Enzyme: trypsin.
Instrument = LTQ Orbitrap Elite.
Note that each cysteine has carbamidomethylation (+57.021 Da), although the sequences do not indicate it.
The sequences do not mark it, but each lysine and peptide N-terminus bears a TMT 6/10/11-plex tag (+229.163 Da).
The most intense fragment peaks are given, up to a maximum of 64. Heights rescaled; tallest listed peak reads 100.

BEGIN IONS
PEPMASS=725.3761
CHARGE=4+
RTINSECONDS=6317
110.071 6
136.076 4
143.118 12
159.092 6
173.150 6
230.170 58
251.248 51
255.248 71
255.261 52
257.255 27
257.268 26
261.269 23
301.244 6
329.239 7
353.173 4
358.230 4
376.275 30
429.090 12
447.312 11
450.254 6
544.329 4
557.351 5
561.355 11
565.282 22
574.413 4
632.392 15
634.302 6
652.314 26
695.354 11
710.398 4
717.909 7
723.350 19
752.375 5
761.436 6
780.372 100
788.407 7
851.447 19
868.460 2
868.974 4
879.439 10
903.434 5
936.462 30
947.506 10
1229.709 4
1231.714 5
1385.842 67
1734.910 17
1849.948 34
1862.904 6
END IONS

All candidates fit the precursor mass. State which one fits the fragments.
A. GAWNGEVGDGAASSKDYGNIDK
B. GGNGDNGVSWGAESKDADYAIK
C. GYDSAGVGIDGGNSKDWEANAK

(C)
Matched b and y fragment ions: 2 for A, 1 for B and 16 for C.

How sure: 99%
Fragment assignments:
mz,ion
136.076,imm. Y
159.092,imm. W
230.170,cleaved tag
376.275,y1
447.312,y2
450.254,b2
544.329,y3-NH3
561.355,y3
565.282,b3
632.392,y4
634.302,b4-H2O
652.314,b4
695.354,a5
710.398,y8²⁺
723.350,b5
752.375,a6
761.436,y5
780.372,b6
851.447,a7
879.439,b7
936.462,b8
947.506,y6
1734.910,y12
1849.948,y13